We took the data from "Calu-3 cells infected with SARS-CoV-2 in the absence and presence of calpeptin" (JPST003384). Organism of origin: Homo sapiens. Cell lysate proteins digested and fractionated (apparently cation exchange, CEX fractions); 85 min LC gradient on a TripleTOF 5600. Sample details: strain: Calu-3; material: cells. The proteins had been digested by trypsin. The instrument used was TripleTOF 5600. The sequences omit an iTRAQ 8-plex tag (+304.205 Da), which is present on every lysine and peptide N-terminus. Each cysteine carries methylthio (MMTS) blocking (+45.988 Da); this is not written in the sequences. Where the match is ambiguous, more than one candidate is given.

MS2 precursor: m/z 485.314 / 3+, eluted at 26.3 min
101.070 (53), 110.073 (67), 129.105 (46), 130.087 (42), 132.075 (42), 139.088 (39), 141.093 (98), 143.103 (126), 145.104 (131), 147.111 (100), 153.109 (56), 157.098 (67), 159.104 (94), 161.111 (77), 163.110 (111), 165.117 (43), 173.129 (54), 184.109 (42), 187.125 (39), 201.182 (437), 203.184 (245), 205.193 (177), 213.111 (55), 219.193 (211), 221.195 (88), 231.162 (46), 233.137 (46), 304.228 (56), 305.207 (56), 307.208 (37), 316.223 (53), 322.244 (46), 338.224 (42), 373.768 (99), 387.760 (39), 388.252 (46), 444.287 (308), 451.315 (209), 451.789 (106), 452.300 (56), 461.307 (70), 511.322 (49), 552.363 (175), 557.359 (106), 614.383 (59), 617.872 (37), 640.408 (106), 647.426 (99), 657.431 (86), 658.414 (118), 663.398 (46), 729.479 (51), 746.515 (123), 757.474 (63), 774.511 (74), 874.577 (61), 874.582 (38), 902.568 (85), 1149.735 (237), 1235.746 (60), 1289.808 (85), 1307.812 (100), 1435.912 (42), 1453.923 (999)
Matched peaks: 451.315 = y1 +K, 552.363 = y2 +T, 461.307 = b1 +R, 231.162 = b1^2+, 338.224 = b3^2+ +LT, 774.511 = b4 +V, 387.760 = b4^2+, 902.568 = b5 +Q, 451.789 = b5^2+, 663.398 = y3-NH3, 657.431 = b3-H2O, 658.414 = b3-NH3, 757.474 = b4-NH3, 746.515 = a4, 874.577 = a5, 1453.923 = precursor, 101.070 = Imm-Q
ID: RLTVQTK
Probability correct: 0.98
Mods: only the fixed ones | Monoisotopic mass: 1452.9238 Da | Explained intensity: 35% | From protein: Spectrin beta chain, non-erythrocytic 1 (SPTBN1, Q01082) | Protein positions: 1460-1466 | Neutral mass: 1452.920 Da | Order not fixed by the main ion series: L2-T3